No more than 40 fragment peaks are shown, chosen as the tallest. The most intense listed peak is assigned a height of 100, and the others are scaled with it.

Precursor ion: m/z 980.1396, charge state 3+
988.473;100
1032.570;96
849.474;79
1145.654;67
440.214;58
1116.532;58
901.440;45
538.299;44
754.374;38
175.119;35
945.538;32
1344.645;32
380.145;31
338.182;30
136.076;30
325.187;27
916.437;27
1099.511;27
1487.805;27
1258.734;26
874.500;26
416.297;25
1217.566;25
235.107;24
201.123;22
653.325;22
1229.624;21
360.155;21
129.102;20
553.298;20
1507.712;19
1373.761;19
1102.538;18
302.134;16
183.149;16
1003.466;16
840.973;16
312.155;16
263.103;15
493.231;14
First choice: KTENSENLSVDLTYDIQSFTDTVYR (0.99)
Calculated monoisotopic mass: 2937.3880 Da | Precursor error: +3.1 ppm | Matched intensity: 53% | Bond coverage: 15 of 24 | Observed mass: 2937.397 Da
Interpreted peaks: 136.076 is Y immonium | 175.119 is y1 | 201.123 is LS internal | 235.107 is SF internal | 302.134 is SVD internal | 338.182 is y2 | 380.145 is TYD internal | 493.231 is b9-18^2+ | 538.299 is y4 | 653.325 is y5 | 754.374 is y6 | 901.440 is y7 | 916.437 is b8 | 988.473 is y8 | 1003.466 is b9 | 1099.511 is y9-17 | 1102.538 is b10 | 1116.532 is y9 | 1217.566 is b11 | 1229.624 is y10 | 1344.645 is y11 | 1507.712 is y12
Probable second peptide in the scan: DFPLNDLLSATELDKIR (2+), giving 263.103 is b2 | 360.155 is b3 | 416.297 is y3 | 874.500 is y7 | 945.538 is y8 | 1032.570 is y9 | 1145.654 is y10 | 1258.734 is y11 | 1373.761 is y12 | 1487.805 is y13

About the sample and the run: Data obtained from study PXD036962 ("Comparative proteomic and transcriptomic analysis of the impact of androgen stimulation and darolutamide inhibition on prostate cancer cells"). Species sampled: Homo sapiens. Sample details: strain: VCaP; material: prostate cancer cell line. Proteolytic enzyme: trypsin. The instrument in this experiment was Q Exactive Plus; ions were fragmented by HCD.